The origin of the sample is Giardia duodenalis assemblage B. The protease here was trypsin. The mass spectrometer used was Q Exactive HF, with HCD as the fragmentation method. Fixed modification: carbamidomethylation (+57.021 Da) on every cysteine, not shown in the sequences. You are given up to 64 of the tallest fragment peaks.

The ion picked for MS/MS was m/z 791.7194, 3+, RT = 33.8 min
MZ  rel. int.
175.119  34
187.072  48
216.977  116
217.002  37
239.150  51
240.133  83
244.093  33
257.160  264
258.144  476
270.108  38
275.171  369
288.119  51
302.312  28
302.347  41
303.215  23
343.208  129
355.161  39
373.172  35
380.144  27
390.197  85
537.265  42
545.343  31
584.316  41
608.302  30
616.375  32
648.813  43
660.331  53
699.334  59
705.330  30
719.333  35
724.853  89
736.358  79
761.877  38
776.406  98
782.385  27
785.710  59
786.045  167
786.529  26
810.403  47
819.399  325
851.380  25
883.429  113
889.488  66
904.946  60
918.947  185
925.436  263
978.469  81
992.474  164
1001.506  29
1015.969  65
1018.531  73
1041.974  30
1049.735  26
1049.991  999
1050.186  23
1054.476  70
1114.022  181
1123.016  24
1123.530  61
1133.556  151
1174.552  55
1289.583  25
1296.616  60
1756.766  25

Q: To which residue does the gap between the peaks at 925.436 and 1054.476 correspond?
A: The interval measures 129.040 and matches glutamate (E), residue mass 129.043.

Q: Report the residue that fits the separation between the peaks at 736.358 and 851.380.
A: Observed 115.022, residue mass 115.027, matched to aspartate (D).

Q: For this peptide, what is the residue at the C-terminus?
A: Lysine (K).

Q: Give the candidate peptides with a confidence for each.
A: VSRPGSPEDEAQRLDQAFDQK [99%]

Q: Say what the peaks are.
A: 275.17 -> y2 | 390.20 -> y3 | 537.27 -> y4 | 608.30 -> y5 | 736.36 -> y6 | 851.38 -> y7 | 660.33 -> y11²⁺ | 724.85 -> y12²⁺ | 782.39 -> y13²⁺ | 1015.97 -> y18²⁺ | 343.21 -> b3 | 584.32 -> b6 | 810.40 -> b8 | 925.44 -> b9 | 1054.48 -> b10 | 705.33 -> b13²⁺ | 761.88 -> b14²⁺ | 819.40 -> b15²⁺ | 883.43 -> b16²⁺ | 918.95 -> b17²⁺ | 992.47 -> b18²⁺ | 1049.99 -> b19²⁺ | 1114.02 -> b20²⁺ | 257.16 -> y2-H2O | 258.14 -> y2-NH3 | 373.17 -> y3-NH3 | 719.33 -> y6-NH3 | 785.71 -> prec-H2O³⁺ | 786.05 -> prec-NH3³⁺ | 244.09 -> int DQ

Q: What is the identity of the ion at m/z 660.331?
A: The signal at m/z 660.331 corresponds to y11²⁺, namely the last 11 residues (AQRLDQAFDQK), charge 2+.